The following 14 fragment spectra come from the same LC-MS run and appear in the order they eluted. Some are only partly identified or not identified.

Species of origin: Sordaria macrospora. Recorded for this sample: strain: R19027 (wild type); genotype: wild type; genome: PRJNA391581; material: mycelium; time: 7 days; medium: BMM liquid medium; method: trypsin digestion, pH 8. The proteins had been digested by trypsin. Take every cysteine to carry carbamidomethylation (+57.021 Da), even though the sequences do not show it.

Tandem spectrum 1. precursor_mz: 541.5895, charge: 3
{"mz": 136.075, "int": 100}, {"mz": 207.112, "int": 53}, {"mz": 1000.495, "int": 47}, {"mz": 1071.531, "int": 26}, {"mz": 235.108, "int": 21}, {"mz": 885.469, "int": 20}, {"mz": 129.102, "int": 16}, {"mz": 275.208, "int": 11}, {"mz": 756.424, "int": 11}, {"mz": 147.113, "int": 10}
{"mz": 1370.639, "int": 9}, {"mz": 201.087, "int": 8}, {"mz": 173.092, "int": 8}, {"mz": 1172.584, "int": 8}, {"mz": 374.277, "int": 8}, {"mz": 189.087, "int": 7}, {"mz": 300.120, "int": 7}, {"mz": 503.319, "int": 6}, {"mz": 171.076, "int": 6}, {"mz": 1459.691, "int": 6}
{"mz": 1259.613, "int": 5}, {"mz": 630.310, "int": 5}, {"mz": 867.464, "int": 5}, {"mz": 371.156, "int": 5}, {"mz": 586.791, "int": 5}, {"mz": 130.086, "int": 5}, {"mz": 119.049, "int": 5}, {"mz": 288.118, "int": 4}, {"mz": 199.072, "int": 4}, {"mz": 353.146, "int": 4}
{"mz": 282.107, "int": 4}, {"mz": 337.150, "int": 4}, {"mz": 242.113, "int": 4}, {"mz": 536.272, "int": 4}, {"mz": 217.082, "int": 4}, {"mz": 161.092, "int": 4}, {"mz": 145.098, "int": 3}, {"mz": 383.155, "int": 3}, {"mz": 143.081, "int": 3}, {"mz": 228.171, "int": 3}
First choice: YAESTADEN(-nh3)GVEVKK
Certainty: likely
Other candidates: none found
Explained peaks: y1-H2O+ 129.102, y1-NH3+ 130.086, imm Y 136.075, internal TA-CO 145.098, y1+ 147.113, internal ST-CO 161.092, internal ST-H2O 171.076, internal TA 173.092, internal ST 189.087, internal ES-H2O 199.072, internal AE 201.087, a2+ 207.112, internal ES 217.082, internal VK 228.171, b2+ 235.108, y2+ 275.208, internal AES 288.118, y3+ 374.277, internal EN(-nh3)GV 383.155, y4+ 503.319, y10++ 536.272, y11++ 586.791, y12++ 630.310, y7+ 756.424, y8-H2O+ 867.464, y8+ 885.469, y9+ 1000.495, y10+ 1071.531, y11+ 1172.584, y12+ 1259.613, y13-H2O+ 1370.639, y14+ 1459.691

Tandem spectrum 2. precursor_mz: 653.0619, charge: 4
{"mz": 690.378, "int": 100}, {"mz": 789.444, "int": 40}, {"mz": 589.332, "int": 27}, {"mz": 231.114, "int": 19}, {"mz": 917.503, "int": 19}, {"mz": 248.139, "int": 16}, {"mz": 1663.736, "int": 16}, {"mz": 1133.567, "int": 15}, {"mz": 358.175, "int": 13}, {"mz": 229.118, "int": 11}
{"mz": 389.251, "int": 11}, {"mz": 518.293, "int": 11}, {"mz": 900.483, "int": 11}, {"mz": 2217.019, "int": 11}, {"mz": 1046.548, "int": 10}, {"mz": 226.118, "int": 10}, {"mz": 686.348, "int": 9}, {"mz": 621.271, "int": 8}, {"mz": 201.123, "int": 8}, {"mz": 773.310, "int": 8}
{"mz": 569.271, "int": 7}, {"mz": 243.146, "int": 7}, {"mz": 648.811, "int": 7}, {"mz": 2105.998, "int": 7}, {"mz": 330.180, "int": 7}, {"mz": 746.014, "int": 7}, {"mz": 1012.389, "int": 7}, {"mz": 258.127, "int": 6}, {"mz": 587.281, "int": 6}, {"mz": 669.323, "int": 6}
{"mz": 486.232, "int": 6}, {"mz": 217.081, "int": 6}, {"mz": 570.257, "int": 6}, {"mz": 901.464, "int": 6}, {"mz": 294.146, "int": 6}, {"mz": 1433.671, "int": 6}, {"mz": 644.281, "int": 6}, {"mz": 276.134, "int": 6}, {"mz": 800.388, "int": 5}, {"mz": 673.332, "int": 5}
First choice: QFVETVNKN(deam)DGNESEQVTAENKK
Certainty: likely
Other candidates: QFVETVNKNDGN(deam)ESEQVTAENKK (unlikely)
Explained peaks (first sequence): internal TV 201.123, internal ES 217.081, internal VE 229.118, internal NK 243.146, a2+ 248.139, b2-H2O+ 258.127, b2+ 276.134, b3-NH3+ 358.175, y3+ 389.251, b4-H2O+ 486.232, y4+ 518.293, b5-H2O+ 587.281, y5+ 589.332, p-NH3++++ 648.811, b6-H2O+ 686.348, y6+ 690.378, y7+ 789.444, b7-H2O+ 800.388, y8-NH3+ 900.483, y8+ 917.503, y9+ 1046.548, y10+ 1133.567, y13+ 1433.671, y15+ 1663.736, y19+ 2105.998, y20-H2O+ 2217.019

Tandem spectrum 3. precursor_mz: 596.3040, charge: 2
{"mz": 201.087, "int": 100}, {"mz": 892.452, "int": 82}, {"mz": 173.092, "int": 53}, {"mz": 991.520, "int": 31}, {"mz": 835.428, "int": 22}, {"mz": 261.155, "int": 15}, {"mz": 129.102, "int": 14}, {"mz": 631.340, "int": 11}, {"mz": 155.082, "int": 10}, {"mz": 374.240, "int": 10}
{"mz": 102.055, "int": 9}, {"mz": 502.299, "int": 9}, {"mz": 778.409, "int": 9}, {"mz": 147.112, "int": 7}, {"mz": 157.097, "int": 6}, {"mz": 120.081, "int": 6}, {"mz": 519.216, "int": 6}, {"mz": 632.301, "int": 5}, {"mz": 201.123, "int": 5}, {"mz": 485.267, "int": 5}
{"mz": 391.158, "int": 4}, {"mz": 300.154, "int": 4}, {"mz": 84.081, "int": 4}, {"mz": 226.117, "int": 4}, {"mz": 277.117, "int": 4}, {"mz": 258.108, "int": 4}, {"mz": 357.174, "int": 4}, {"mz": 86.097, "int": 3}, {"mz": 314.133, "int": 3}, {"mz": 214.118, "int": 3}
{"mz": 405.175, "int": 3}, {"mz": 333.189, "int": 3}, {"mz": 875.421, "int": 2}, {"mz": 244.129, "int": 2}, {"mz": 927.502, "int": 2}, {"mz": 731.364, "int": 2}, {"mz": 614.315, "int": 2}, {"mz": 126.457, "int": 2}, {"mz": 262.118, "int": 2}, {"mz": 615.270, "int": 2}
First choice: AEVGGFEQLNK
Certainty: confident
Other candidates: none found
PTMs: none; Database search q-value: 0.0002
Explained peaks: imm K-NH3 84.081, imm L/I 86.097, imm E 102.055, imm F 120.081, y1-H2O+ 129.102, y1+ 147.112, internal VG 157.097, a2+ 173.092, b2+ 201.087, internal VGG 214.118, y2-NH3+ 244.129, internal EQ 258.108, y2+ 261.155, internal GGF 262.118, internal FE 277.117, b3+ 300.154, b4+ 357.174, y3+ 374.240, internal GGFE 391.158, internal FEQ 405.175, y4-NH3+ 485.267, y4+ 502.299, y5-NH3+ 614.315, y5+ 631.340, y6+ 778.409, y7+ 835.428, y8-NH3+ 875.421, y8+ 892.452, y9+ 991.520

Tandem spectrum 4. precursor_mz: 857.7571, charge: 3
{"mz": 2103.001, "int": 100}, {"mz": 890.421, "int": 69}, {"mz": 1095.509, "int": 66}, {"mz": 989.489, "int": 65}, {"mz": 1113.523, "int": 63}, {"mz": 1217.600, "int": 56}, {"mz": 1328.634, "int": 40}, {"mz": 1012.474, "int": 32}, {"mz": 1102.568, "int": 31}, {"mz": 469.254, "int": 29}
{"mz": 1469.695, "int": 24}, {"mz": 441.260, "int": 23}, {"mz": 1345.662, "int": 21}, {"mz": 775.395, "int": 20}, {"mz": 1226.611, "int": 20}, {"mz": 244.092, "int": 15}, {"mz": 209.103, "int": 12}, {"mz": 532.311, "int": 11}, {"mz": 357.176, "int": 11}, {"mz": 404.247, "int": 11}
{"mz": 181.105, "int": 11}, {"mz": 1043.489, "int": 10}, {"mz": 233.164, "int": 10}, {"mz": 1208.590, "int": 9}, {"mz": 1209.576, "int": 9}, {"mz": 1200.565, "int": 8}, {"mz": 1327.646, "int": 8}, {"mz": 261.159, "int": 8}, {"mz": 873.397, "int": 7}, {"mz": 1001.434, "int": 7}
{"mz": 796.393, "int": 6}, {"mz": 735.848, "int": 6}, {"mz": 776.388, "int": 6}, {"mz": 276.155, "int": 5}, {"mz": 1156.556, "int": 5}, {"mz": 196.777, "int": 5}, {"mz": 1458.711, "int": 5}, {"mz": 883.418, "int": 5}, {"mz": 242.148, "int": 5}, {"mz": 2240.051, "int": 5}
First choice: FLAHPTESETLQDLVN(deam)NEQKEK
Certainty: probable
Other candidates: FLAHPTESETLQDLVNN(deam)EQKEK (unlikely)
PTMs: deamidation on N16; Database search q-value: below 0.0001
Explained peaks (first sequence): internal AH 209.103, a2+ 233.164, internal LQ 242.148, internal QD 244.092, b2+ 261.159, y2+ 276.155, internal LQD 357.176, y3+ 404.247, a4+ 441.260, b4+ 469.254, y4+ 532.311, y6+ 775.395, b7+ 796.393, y7-NH3+ 873.397, b8+ 883.418, y7+ 890.421, y8+ 989.489, b9+ 1012.474, y18-NH3++ 1043.489, b10-H2O+ 1095.509, y9+ 1102.568, b10+ 1113.523, y10-NH3+ 1200.565, b11-H2O+ 1208.590, y10+ 1217.600, b11+ 1226.611, y11-H2O+ 1327.646, y11-NH3+ 1328.634, y11+ 1345.662, b13+ 1469.695, y18+ 2103.001, y19+ 2240.051

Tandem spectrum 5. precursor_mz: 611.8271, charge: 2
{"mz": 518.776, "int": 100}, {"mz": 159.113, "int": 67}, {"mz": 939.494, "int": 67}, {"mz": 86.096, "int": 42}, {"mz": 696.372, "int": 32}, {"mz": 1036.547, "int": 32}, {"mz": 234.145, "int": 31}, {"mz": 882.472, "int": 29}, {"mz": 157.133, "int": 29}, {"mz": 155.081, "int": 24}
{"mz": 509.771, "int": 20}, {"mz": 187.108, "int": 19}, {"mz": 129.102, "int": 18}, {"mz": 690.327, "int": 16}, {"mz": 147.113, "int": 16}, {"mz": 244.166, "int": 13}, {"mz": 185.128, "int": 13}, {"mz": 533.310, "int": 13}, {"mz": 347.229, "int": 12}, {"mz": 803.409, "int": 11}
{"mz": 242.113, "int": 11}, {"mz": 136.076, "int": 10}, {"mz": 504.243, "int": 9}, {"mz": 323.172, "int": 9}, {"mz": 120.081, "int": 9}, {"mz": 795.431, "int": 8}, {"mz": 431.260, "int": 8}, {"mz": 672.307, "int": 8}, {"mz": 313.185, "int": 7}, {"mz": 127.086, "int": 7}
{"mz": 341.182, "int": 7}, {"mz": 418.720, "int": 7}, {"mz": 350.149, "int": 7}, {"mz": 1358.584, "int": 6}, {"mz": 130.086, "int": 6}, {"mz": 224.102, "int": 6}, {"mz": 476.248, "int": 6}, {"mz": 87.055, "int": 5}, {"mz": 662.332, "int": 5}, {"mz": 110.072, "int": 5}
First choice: SVPGSVYWISK
Certainty: confident
Other candidates: none found
PTMs: none; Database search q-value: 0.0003
Explained peaks: imm L/I 86.096, internal PG-CO 127.086, y1-H2O+ 129.102, y1-NH3+ 130.086, imm Y 136.076, y1+ 147.113, internal PG 155.081, a2+ 159.113, b2+ 187.108, internal PGS-H2O 224.102, y2+ 234.145, internal PGS 242.113, a4+ 313.185, b4-H2O+ 323.172, b4+ 341.182, y3+ 347.229, internal YW 350.149, internal PGSVY 504.243, y9-H2O++ 509.771, y9++ 518.776, y4+ 533.310, internal PGSVYW 690.327, y5+ 696.372, y7+ 882.472, y8+ 939.494, y9+ 1036.547

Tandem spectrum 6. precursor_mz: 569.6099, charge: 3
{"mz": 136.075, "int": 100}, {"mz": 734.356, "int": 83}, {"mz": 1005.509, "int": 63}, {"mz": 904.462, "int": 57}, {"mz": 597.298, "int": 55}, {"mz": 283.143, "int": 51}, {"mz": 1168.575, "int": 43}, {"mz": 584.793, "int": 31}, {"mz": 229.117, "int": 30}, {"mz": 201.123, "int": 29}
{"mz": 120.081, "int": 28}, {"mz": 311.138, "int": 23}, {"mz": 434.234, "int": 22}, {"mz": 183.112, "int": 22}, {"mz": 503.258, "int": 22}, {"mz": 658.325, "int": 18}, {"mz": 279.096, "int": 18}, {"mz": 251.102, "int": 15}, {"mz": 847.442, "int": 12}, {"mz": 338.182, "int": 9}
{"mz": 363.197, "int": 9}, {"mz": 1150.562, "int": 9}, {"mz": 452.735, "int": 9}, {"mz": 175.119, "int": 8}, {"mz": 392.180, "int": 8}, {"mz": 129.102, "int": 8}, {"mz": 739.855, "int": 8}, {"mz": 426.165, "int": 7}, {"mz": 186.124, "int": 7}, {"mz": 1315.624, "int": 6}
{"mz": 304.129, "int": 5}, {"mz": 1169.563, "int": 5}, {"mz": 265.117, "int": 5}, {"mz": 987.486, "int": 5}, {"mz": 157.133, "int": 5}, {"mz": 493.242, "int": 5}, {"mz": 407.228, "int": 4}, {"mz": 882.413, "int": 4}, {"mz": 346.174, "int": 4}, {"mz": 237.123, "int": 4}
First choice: LDYFYTGLHYASTR
Certainty: confident
Other candidates: none found
PTMs: none; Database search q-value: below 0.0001
Explained peaks: imm F 120.081, imm Y 136.075, y1+ 175.119, a2+ 201.123, b2+ 229.117, internal YT-CO 237.123, internal DY-CO 251.102, internal YT 265.117, internal DY 279.096, internal YF-CO 283.143, internal YF 311.138, y3-NH3+ 346.174, y3+ 363.197, b3+ 392.180, internal DYF 426.165, y4+ 434.234, y8++ 452.735, y9++ 503.258, y10++ 584.793, y5+ 597.298, y11++ 658.325, y6+ 734.356, y12++ 739.855, y7+ 847.442, y8+ 904.462, y9+ 1005.509, y10-H2O+ 1150.562, y10+ 1168.575

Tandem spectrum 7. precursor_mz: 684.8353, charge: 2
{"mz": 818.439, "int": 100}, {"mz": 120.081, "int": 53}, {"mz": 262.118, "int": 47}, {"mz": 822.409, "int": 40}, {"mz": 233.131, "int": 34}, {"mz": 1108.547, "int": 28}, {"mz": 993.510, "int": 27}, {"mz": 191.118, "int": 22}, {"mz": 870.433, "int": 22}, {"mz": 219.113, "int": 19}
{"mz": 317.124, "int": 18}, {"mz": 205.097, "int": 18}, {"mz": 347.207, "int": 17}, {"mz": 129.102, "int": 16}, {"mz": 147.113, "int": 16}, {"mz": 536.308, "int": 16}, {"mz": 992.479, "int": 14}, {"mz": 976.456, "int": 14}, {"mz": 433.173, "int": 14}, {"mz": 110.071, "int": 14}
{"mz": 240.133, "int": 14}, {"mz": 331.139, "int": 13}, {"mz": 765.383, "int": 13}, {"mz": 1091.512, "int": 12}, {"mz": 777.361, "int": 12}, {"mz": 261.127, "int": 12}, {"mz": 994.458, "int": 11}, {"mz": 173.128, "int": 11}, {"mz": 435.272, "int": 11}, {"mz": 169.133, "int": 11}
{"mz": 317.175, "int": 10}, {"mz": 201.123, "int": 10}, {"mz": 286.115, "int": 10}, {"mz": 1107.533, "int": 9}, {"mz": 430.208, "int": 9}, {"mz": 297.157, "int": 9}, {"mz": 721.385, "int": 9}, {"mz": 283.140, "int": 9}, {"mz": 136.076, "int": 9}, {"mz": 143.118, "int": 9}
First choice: FGGLCP(ox)GQFLEK
Certainty: possible
Other candidates: none found
Explained peaks: imm F 120.081, y1-H2O+ 129.102, y1+ 147.113, b2+ 205.097, b3+ 262.118, y4+ 536.308, y6+ 721.385, y8-H2O+ 976.456, y8+ 994.458, y9+ 1107.533

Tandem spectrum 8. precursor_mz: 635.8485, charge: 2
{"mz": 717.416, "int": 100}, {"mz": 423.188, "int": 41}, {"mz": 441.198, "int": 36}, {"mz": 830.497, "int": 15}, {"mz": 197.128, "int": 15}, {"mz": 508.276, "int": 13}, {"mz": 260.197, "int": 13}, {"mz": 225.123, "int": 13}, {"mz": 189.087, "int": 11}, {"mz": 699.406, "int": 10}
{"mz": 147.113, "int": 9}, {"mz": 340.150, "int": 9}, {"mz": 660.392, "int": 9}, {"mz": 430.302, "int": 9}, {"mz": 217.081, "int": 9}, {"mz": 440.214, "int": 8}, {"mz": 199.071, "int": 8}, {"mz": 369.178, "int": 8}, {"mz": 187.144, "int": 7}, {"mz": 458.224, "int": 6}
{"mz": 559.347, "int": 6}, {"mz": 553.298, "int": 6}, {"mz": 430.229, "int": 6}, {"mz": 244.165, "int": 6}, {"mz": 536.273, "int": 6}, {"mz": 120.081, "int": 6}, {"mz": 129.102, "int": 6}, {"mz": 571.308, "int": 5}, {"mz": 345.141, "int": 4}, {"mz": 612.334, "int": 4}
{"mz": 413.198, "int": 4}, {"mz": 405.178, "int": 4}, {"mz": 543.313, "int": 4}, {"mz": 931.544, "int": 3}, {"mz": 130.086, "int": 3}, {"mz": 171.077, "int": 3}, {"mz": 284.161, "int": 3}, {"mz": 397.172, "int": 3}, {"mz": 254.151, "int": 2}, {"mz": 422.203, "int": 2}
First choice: EID(-h2o)TIGTEGIIK
Certainty: likely
Other candidates: E(-h2o)IDTIGTEGIIK (unlikely)
Explained peaks (first sequence): y1-H2O+ 129.102, y1-NH3+ 130.086, y1+ 147.113, internal D(-h2o)T-CO 171.077, internal D(-h2o)T 199.071, b2-H2O+ 225.123, y2+ 260.197, b3+ 340.150, internal GTEG 345.141, internal D(-h2o)TIG 369.178, b4-H2O+ 423.188, y4+ 430.302, b4+ 441.198, b5-H2O+ 536.273, y5+ 559.347, y6+ 660.392, y7-H2O+ 699.406, y7+ 717.416, y8+ 830.497, y9+ 931.544

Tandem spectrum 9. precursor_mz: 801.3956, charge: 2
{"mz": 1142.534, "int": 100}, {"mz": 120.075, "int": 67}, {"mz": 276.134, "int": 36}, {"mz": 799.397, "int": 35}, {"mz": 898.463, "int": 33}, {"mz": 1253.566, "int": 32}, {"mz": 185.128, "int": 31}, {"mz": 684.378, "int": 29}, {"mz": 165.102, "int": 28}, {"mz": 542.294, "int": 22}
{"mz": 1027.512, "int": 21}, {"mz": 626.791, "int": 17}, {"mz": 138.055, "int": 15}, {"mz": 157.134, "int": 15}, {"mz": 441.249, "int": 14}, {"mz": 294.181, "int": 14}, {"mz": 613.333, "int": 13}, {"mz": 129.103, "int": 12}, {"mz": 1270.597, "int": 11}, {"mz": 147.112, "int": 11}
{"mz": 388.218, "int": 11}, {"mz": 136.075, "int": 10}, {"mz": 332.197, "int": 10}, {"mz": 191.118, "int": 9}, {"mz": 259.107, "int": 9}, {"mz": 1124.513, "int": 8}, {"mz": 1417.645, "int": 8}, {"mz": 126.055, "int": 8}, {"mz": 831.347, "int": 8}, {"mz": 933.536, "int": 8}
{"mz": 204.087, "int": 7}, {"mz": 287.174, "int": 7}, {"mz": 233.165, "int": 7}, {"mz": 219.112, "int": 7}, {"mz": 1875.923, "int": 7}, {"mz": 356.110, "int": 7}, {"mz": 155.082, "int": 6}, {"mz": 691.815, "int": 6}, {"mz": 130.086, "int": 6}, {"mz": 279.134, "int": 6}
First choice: LAFQN(deam)EVDAATFFK
Certainty: confident
Other candidates: none found
PTMs: deamidation on N5; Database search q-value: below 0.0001
Explained peaks: y1-H2O+ 129.103, y1-NH3+ 130.086, y1+ 147.112, a2+ 157.134, b2+ 185.128, internal AF-CO 191.118, internal AF 219.112, internal FQ 276.134, y2+ 294.181, b3+ 332.197, y3+ 441.249, y4+ 542.294, y5+ 613.333, y11-H2O++ 626.791, y6+ 684.378, y7+ 799.397, y8+ 898.463, y9+ 1027.512, y10-H2O+ 1124.513, y10+ 1142.534, y11-NH3+ 1253.566, y11+ 1270.597

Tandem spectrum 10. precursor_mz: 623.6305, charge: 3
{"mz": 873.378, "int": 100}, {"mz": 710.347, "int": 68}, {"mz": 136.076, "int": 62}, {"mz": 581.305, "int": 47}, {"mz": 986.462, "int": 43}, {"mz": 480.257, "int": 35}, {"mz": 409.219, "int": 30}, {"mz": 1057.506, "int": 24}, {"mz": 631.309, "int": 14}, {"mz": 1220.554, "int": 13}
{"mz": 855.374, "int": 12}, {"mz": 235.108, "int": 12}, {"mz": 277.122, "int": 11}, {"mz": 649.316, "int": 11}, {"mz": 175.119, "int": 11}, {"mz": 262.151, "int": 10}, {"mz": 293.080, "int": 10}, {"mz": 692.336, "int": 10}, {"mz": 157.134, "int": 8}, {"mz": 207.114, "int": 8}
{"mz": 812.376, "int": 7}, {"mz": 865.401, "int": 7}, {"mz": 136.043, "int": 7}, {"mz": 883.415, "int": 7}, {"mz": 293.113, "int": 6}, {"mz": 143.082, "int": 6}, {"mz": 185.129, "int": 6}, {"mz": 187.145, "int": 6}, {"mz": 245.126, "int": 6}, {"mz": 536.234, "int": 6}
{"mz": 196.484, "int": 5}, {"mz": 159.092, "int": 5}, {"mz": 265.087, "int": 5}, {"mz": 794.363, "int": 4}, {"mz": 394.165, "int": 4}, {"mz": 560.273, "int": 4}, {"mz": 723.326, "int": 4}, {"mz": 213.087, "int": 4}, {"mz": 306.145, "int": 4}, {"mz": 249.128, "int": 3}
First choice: AAYETLYALM(diox)ETAFSR
Certainty: probable
Other candidates: none found
PTMs: dioxidation on M10; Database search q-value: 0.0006
Explained peaks: imm Y 136.076, b2+ 143.082, internal AL-CO 157.134, y1+ 175.119, internal AL 185.129, internal AY-CO 207.114, internal AY 235.108, y2-NH3+ 245.126, internal LM(diox)-CO 249.128, y2+ 262.151, internal M(diox)E-CO 265.087, internal LM(diox) 277.122, internal M(diox)E 293.080, internal YE 293.113, b3+ 306.145, y3+ 409.219, y4+ 480.257, b5+ 536.234, y5+ 581.305, b6-H2O+ 631.309, b6+ 649.316, y6-H2O+ 692.336, y6+ 710.347, b7-H2O+ 794.363, b7+ 812.376, y7-H2O+ 855.374, b8-H2O+ 865.401, y7+ 873.378, b8+ 883.415, y8+ 986.462, y9+ 1057.506, y10+ 1220.554

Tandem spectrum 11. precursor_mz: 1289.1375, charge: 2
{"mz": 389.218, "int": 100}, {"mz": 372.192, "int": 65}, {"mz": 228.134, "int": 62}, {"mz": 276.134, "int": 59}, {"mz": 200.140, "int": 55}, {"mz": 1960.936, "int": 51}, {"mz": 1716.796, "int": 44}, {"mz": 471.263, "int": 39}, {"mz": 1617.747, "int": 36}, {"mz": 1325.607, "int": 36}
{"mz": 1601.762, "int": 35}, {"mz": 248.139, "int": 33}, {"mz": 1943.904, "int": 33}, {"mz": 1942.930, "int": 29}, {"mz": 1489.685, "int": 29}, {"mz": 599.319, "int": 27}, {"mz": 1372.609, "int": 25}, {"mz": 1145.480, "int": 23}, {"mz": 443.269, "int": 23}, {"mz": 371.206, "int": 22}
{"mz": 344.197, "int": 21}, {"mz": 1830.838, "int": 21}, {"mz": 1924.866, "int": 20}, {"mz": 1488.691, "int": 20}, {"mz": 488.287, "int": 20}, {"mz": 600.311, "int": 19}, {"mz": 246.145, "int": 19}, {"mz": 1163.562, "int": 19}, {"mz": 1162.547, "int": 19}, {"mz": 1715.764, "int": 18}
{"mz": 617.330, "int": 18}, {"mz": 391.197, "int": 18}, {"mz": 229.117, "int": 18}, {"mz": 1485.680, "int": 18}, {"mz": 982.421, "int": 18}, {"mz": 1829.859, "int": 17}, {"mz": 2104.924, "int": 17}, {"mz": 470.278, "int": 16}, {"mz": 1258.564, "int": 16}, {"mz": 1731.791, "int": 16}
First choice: QFLVEPFVPHPQETEYYININ
Certainty: probable
Other candidates: none found
PTMs: none; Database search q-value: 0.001
Explained peaks: y2-H2O+ 228.134, y2-NH3+ 229.117, y2+ 246.145, a2+ 248.139, b2+ 276.134, internal PFV 344.197, b3-H2O+ 371.206, b3-NH3+ 372.192, b3+ 389.218, internal YIN 391.197, b4-H2O+ 470.278, b4-NH3+ 471.263, b4+ 488.287, b5-H2O+ 599.319, b5+ 617.330, y13+ 1617.747, y16-H2O+ 1942.930, y16-NH3+ 1943.904, y16+ 1960.936

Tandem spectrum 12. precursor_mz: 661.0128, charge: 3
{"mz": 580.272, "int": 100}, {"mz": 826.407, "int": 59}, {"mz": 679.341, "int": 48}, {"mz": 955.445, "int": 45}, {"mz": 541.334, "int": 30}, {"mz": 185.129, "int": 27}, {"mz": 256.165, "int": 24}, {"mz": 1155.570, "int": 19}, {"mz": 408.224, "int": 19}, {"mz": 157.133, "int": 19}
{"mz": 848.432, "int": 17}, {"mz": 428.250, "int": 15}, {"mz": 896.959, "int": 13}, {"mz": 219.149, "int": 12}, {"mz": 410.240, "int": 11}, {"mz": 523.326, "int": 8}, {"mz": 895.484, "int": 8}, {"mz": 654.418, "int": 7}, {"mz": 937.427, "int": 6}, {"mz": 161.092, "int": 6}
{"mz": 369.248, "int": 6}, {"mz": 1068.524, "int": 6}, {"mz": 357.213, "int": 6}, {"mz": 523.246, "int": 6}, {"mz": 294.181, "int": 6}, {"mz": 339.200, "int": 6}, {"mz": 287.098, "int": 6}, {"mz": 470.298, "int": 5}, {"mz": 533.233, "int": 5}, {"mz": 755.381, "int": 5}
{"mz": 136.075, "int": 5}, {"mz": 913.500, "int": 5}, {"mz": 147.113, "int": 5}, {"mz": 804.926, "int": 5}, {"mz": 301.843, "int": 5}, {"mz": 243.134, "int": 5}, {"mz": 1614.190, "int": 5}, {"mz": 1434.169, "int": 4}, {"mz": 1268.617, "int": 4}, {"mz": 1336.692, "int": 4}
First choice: LAAITALGDSLEFVGN(deam)NFK
Certainty: probable
Other candidates: none found
PTMs: deamidation on N16; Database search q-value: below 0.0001
Explained peaks: y1+ 147.113, a2+ 157.133, b2+ 185.129, internal LE 243.134, b3+ 256.165, internal GN(deam)N 287.098, y2+ 294.181, internal AAIT 357.213, b4+ 369.248, y3+ 408.224, b5+ 470.298, y4+ 523.246, b6-H2O+ 523.326, b6+ 541.334, y5+ 580.272, b7+ 654.418, y6+ 679.341, y7+ 826.407, b10-H2O+ 895.484, b10+ 913.500, y8+ 955.445, y9+ 1068.524, y10+ 1155.570

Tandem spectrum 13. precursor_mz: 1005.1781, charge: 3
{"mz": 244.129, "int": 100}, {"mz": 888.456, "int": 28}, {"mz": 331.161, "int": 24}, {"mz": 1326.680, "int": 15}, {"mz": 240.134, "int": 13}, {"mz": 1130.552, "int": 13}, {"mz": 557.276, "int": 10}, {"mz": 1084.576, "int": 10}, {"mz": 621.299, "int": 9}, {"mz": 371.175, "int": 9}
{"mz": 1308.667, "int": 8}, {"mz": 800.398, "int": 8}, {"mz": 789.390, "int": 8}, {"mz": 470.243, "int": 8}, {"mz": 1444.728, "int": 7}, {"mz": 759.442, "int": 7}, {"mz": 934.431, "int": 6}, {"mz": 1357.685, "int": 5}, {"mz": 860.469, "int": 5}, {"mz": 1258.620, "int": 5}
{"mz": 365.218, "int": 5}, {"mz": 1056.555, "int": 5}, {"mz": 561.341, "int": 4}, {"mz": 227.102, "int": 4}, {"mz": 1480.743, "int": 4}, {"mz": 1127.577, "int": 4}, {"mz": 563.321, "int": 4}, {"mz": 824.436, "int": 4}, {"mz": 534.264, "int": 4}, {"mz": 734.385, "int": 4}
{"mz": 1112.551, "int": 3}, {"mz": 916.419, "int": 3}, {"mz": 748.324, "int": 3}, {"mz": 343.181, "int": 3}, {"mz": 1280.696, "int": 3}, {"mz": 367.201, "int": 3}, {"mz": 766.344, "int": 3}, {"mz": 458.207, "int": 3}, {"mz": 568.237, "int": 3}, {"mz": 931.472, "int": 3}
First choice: FDGFTPTPAPVPVPGPGPQSPAVPAAMVSPQ
Certainty: probable
Other candidates: none found
PTMs: none; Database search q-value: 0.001
Explained peaks: y2-NH3+ 227.102, internal PAA 240.134, y2+ 244.129, y3+ 331.161, internal PAPV 365.218, internal PTPA 367.201, internal PAAM 371.175, internal PAAMV 470.243, internal PGPGPQ 534.264, internal PAAMVS 557.276, internal PAPVPV 561.341, internal PTPAPV 563.321, b5+ 568.237, b7-H2O+ 748.324, b7+ 766.344, y8+ 800.398, b9-H2O+ 916.419, b9+ 934.431, b11-H2O+ 1112.551, b11+ 1130.552, b13-H2O+ 1308.667, b13+ 1326.680, b15+ 1480.743

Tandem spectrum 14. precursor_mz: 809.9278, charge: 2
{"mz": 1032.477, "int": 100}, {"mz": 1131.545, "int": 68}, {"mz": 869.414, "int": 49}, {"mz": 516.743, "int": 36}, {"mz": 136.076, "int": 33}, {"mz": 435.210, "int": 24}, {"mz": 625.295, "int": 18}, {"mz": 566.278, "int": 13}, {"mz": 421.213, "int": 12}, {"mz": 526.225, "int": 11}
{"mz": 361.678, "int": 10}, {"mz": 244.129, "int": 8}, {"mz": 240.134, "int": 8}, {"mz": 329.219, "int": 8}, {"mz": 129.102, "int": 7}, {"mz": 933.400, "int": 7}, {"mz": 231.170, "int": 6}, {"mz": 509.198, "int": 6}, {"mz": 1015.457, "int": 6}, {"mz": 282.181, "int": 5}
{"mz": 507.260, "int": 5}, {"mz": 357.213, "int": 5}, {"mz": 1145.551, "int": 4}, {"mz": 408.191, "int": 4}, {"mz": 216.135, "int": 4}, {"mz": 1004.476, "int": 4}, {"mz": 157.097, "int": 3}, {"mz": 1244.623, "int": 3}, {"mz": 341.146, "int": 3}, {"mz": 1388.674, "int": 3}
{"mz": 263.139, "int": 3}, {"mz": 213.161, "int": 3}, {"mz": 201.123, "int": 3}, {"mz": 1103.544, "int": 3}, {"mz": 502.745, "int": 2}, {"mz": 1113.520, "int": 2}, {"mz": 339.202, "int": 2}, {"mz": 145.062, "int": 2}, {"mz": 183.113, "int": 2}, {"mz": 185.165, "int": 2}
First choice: VPGADANPFYVLSGVL
Certainty: probable
Other candidates: none found
PTMs: none; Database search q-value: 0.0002
Explained peaks: internal GV-CO 129.102, imm Y 136.076, internal SG 145.062, internal GV 157.097, internal LS-H2O 183.113, internal LS 201.123, y2-H2O+ 213.161, y2+ 231.170, internal SGV 244.129, internal YV 263.139, internal PGAD 341.146, y4-H2O+ 357.213, internal PFY 408.191, internal PFYV 507.260, internal PGADAN 526.225, b7+ 625.295, b9+ 869.414, a10+ 1004.476, b10-NH3+ 1015.457, b10+ 1032.477, a11+ 1103.544, b11+ 1131.545, b12+ 1244.623, b14+ 1388.674